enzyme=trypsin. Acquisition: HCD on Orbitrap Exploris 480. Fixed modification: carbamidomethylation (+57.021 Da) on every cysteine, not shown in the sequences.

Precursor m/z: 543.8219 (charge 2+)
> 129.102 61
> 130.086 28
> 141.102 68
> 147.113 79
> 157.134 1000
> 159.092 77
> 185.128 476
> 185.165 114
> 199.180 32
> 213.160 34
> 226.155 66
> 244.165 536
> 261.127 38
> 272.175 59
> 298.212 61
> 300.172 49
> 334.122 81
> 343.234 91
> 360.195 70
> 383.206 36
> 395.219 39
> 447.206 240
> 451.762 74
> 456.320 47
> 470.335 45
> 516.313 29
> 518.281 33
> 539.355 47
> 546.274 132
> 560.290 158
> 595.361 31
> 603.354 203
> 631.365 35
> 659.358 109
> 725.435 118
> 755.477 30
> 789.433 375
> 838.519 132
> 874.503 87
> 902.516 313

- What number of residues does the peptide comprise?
  The peptide has 9 residues.

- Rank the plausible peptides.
  1. AILWM(+15.99)IVPK, 99%

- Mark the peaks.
  129.102	y1-H2O
130.086	y1-NH3
147.113	y1
157.134	a2
159.092	Imm-W
185.128	b2
185.165	internal-IV-CO
213.160	internal-IV
226.155	y2-H2O
244.165	y2
261.127	internal-M(+15.99)I
272.175	internal-LW-CO
298.212	b3
300.172	internal-LW
334.122	internal-WM(+15.99)
343.234	y3
360.195	internal-M(+15.99)IV
395.219	y6 2+
447.206	internal-LWM(+15.99)
451.762	y7 2+
456.320	y4
539.355	y5-CH4SO
546.274	internal-WM(+15.99)IV
560.290	internal-ILWM(+15.99)
603.354	y5
725.435	y6-CH4SO
789.433	y6
838.519	y7-CH4SO
902.516	y7